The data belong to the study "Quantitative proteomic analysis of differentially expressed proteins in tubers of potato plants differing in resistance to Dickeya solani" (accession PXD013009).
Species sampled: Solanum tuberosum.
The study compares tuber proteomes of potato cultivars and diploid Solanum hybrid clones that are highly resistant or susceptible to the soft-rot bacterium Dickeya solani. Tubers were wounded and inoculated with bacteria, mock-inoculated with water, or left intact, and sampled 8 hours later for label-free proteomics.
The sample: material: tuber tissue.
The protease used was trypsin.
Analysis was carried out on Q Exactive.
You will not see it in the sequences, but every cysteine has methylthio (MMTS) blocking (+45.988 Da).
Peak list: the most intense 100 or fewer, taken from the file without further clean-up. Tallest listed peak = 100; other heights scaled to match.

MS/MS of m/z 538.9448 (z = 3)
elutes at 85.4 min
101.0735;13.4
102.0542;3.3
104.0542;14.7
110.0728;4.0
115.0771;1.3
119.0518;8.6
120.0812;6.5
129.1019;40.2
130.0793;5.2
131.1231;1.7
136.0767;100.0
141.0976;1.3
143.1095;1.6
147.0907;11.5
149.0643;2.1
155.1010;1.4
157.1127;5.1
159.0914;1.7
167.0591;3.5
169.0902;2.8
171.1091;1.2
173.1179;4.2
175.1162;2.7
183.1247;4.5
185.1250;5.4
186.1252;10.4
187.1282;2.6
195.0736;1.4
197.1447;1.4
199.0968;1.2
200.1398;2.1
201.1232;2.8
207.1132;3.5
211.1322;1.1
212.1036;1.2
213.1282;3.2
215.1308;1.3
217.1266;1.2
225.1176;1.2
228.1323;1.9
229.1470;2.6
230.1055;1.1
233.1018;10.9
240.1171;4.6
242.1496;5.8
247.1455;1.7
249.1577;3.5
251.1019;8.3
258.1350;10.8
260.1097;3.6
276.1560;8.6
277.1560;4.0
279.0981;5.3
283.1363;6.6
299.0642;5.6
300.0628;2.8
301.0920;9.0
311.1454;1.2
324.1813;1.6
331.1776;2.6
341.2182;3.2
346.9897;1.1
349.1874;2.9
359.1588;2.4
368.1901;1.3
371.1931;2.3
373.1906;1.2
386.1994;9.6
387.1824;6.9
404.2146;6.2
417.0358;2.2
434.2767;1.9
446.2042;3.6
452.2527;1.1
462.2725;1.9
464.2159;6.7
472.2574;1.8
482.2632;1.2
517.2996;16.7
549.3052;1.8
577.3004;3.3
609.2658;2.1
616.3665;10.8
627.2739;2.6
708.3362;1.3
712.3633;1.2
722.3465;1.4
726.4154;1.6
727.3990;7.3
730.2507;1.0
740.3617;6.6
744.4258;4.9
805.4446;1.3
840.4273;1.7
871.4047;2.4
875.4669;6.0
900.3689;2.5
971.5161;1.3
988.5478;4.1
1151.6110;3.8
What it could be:
* YDGKYLMQVLQEK: near certain
PTMs: none
Theoretical neutral mass: 1613.8123 Da
Precursor error: +0.1 ppm
Intensity explained: 61%
Measured neutral mass: 1613.813 Da
Residues the ladder does not order: Y1-D2, G3-K4, E12-K13
Ions assigned: 102.0542 imm. E, 104.0542 imm. M, 129.1019 y1-H2O, 136.0767 imm. Y, 186.1252 int(GK), 187.1282 int(GK) isotope, 200.1398 int(QV-CO), 228.1323 int(QV), 242.1496 int(LQ), 249.1577 int(YL-CO), 251.1019 a2, 276.1560 y2, 277.1560 int(YL), 279.0981 b2, 341.2182 int(QVL), 349.1874 int(GKY), 371.1931 int(LQE), 373.1906 int(LMQ), 386.1994 y3-H2O, 404.2146 y3, 446.2042 b4-H2O, 462.2725 int(GKYL), 464.2159 b4, 472.2574 int(LMQV), 517.2996 y4, 609.2658 b5-H2O, 616.3665 y5, 627.2739 b5, 712.3633 a6, 722.3465 b6-H2O, 726.4154 y6-H2O, 727.3990 y6-NH3, 740.3617 b6, 744.4258 y6, 871.4047 b7, 875.4669 y7, 971.5161 y8-NH3, 988.5478 y8, 1151.6110 y9